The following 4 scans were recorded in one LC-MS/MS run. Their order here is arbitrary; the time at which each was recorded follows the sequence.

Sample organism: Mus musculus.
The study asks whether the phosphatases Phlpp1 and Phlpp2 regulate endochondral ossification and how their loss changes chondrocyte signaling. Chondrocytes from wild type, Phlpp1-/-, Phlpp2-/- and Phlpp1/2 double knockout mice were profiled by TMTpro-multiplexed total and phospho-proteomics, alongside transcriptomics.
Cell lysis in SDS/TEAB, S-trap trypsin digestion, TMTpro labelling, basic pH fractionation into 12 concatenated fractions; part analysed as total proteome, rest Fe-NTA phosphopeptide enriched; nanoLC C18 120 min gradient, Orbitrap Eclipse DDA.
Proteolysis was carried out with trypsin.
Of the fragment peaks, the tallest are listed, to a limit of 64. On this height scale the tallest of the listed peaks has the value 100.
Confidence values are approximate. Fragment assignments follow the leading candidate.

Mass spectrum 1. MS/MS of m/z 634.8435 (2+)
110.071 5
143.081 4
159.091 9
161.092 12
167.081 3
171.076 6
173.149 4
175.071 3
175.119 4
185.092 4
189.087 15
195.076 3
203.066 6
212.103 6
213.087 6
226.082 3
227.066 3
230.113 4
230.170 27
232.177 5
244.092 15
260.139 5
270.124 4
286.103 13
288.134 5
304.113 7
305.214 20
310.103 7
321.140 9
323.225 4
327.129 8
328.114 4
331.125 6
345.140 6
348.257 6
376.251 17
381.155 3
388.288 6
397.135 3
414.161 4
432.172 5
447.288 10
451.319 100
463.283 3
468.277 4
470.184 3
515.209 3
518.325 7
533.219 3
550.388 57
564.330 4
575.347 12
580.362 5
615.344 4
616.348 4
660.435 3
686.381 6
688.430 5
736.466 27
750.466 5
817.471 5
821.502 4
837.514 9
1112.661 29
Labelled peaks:
* 451.319 = y1 +K[TMTpro]
* 550.388 = y2 +V
* 736.466 = y3 +W
* 837.514 = y4 +T
* 189.087 = b2 +TS
* 304.113 = b3 +D
* 432.172 = b4 +Q
* 533.219 = b5 +T
* 171.076 = b2-H2O
* 286.103 = b3-H2O
* 414.161 = b4-H2O
* 515.209 = b5-H2O
* 161.092 = a2
* 175.071 = int(SD-CO)
* 203.066 = int(SD)
* 212.103 = int(QT-H2O)
* 230.113 = int(QT)
* 244.092 = int(DQ)
* 260.139 = int(TW-CO)
* 270.124 = int(TW-H2O)
* 288.134 = int(TW)
* 327.129 = int(DQT-H2O)
* 331.125 = int(SDQ)
* 345.140 = int(DQT)
* 159.091 = imm W
* 305.214 = cleaved tag
Best match: TSDQTWVK[TMTpro], 99%
Retention time: 52.8 min

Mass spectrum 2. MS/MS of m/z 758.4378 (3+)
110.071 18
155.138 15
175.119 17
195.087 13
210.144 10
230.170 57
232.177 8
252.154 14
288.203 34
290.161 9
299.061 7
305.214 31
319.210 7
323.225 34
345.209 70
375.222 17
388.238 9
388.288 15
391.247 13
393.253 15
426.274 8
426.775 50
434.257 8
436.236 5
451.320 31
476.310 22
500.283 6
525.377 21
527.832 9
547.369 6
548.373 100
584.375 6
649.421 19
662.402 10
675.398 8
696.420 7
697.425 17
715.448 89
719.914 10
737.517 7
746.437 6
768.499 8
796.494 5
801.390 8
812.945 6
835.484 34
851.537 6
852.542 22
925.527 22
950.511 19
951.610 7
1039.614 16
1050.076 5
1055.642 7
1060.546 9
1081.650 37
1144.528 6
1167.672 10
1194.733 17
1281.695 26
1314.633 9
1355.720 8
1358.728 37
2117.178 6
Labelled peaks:
* 451.320 = y1 +K[TMTpro]
* 548.373 = y2 +P
* 649.421 = y3 +T
* 835.484 = y5 +GE
* 950.511 = y6 +N[Deamidated]
* 737.517 = b1 +[TMTpro]-K[TMTpro]
* 852.542 = b2 +D
* 426.775 = b2++
* 951.610 = b3 +V
* 476.310 = b3++
* 662.402 = b6++ +MLQ
* 719.914 = b7++ +N[Deamidated]
* 812.945 = b9++ +GE
* 305.214 = cleaved tag
Best match: [TMTpro]-K[TMTpro]DVMLQN[Deamidated]GETPK[TMTpro], 99%
Retention time: 66.5 min

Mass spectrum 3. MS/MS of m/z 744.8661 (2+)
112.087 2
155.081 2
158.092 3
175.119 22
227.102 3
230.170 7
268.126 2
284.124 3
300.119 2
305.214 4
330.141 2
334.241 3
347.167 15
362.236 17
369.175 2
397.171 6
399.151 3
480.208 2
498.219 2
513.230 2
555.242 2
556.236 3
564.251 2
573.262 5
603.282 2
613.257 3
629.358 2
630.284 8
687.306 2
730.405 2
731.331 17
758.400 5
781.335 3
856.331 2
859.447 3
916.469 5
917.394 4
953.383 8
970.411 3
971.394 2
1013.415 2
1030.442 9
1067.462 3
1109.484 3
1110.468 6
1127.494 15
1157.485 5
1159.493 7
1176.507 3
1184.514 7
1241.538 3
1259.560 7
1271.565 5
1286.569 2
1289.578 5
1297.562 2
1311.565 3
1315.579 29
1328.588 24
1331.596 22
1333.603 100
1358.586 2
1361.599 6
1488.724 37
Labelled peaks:
* 175.119 = y1 +R
* 347.167 = y3 +GD
* 573.262 = y5 +PE
* 630.284 = y6 +G
* 731.331 = y7 +T
* 917.394 = y9 +GE
* 1030.442 = y10 +P[Oxidation]
* 1127.494 = y11 +P
* 564.251 = y11++
* 362.236 = b1 +[TMTpro]-G
* 629.358 = b4 +PP[Oxidation]G
* 758.400 = b5 +E
* 859.447 = b6 +T
* 916.469 = b7 +G
* 158.092 = y1-NH3
* 330.141 = y3-NH3
* 556.236 = y5-NH3
* 613.257 = y6-NH3
* 1013.415 = y10-NH3
* 1109.484 = y11-H2O
* 1110.468 = y11-NH3
* 334.241 = a1
* 730.405 = a5
* 1488.724 = precursor
* 268.126 = int(PP[Oxidation]G)
* 284.124 = int(GPE)
* 300.119 = int(P[Oxidation]GE)
* 397.171 = int(PP[Oxidation]GE)
* 399.151 = int(PEGD)
* 498.219 = int(PP[Oxidation]GET)
* 555.242 = int(PP[Oxidation]GETG)
* 112.087 = imm R-NH3
* 305.214 = cleaved tag
Best match: [TMTpro]-GPP[Oxidation]GETGPEGDR, 90%
Retention time: 28.2 min

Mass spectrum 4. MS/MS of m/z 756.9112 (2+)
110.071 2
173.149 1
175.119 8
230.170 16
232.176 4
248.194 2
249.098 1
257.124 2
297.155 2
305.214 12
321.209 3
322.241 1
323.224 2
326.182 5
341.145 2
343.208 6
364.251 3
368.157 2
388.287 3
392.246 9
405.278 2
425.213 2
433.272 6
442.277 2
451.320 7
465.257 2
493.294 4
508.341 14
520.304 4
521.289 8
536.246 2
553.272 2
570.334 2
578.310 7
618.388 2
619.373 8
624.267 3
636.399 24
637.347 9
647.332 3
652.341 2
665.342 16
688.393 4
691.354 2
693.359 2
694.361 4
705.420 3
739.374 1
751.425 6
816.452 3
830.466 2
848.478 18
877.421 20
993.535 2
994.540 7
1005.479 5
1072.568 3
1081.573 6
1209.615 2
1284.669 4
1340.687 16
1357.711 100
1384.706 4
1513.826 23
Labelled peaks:
* 451.320 = y1 +K[TMTpro]
* 508.341 = y2 +G
* 636.399 = y3 +Q
* 751.425 = y4 +N[Deamidated]
* 848.478 = y5 +P
* 392.246 = b1 +[TMTpro]-S
* 521.289 = b2 +E
* 578.310 = b3 +G
* 665.342 = b4 +S
* 877.421 = b6 +PN[Deamidated]
* 1005.479 = b7 +Q
* 618.388 = y3-H2O
* 619.373 = y3-NH3
* 647.332 = b4-H2O
* 364.251 = a1
* 493.294 = a2
* 637.347 = a4
* 341.145 = int(PN[Deamidated]Q)
* 305.214 = cleaved tag
Best match: [TMTpro]-SEGSPN[Deamidated]QGK[TMTpro], 99%
Retention time: 32.3 min